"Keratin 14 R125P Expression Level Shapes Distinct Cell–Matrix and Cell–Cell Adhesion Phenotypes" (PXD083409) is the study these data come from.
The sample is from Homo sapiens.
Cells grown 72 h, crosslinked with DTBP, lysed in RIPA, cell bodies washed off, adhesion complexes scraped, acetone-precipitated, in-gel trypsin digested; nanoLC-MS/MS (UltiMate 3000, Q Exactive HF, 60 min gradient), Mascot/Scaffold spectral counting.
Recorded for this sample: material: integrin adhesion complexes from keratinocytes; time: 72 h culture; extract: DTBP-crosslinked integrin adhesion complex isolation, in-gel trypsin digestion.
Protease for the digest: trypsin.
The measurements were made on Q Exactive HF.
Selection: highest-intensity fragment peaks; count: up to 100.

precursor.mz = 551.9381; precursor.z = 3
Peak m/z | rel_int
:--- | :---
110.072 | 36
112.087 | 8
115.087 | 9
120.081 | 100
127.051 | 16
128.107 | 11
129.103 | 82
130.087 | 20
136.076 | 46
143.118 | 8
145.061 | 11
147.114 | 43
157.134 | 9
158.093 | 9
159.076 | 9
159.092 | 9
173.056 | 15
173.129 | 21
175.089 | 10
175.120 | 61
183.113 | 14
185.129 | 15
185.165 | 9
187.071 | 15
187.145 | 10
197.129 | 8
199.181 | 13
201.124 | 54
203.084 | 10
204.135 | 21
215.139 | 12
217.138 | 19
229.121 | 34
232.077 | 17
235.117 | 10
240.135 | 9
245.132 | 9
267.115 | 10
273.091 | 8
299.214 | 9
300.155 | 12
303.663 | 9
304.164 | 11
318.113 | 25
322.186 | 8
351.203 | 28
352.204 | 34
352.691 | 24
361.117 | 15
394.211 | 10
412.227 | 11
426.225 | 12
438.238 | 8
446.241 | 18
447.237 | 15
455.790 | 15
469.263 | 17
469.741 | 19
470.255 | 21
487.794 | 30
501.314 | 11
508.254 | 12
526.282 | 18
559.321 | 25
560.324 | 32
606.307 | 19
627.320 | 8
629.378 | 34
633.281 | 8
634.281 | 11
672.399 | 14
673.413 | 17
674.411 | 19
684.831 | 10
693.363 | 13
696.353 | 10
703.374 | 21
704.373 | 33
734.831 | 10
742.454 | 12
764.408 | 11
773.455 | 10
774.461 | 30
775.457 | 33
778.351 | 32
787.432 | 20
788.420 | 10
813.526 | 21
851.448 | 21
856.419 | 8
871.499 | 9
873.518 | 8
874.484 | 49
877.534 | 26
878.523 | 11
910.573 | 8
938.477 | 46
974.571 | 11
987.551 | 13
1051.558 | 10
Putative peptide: GDIDAMISSAK[Carbamidomethyl]SM[Oxidation]VR, probability 40% / other, probability 60%
Neutral mass: 1652.792 Da
Peak identities: 175.12 y1, 508.25 y4, 693.36 y5, 764.41 y6, 851.45 y7, 426.23 y7^2+, 938.48 y8, 469.74 y8^2+, 1051.56 y9, 526.28 y9^2+, 627.32 y11^2+, 684.83 y12^2+, 173.06 b2, 158.09 y1-17, 629.38 y5-64, 145.06 a2, 112.09 imm(R-17)